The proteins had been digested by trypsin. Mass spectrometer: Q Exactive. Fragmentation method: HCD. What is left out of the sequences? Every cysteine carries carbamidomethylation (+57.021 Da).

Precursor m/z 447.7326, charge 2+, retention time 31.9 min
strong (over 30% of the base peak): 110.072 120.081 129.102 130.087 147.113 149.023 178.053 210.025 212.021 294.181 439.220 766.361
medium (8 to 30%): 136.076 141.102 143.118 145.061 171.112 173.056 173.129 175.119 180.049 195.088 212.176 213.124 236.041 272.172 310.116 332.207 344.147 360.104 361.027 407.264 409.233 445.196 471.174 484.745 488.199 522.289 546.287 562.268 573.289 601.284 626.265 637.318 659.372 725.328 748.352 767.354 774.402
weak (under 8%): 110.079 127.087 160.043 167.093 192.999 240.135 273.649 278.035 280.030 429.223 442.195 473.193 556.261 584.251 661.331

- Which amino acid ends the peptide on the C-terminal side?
  It is lysine (K).

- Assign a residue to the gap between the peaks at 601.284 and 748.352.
  The difference is 147.068, which corresponds to phenylalanine (F), residue mass 147.068.

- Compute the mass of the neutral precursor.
  M = (m/z − 1.00728) × 2 = 893.451 Da.

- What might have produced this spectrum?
  KEDDLFK
Certainty: secure

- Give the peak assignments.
  imm(F) 120.081, y1-H2O 129.102, y1-NH3 130.087, y1 147.113, b2-H2O 240.135, y2 294.181, internal-DDL 344.147, internal-EDD 360.104, y3 407.264, precursor-NH3^2 439.220, b4-NH3 471.174, b4 488.199, y4 522.289, a5 573.289, b5-NH3 584.251, b5 601.284, y5 637.318, b6 748.352, y6 766.361

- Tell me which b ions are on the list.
  b4, b5 and b6.

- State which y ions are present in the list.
  y1, y2, y3, y4, y5 and y6.

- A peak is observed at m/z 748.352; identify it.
  The ion at m/z 748.352 is b6, corresponding to the first 6 residues (KEDDLF), charge 1+.

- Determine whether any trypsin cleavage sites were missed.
  The sequence shows 1: after K1.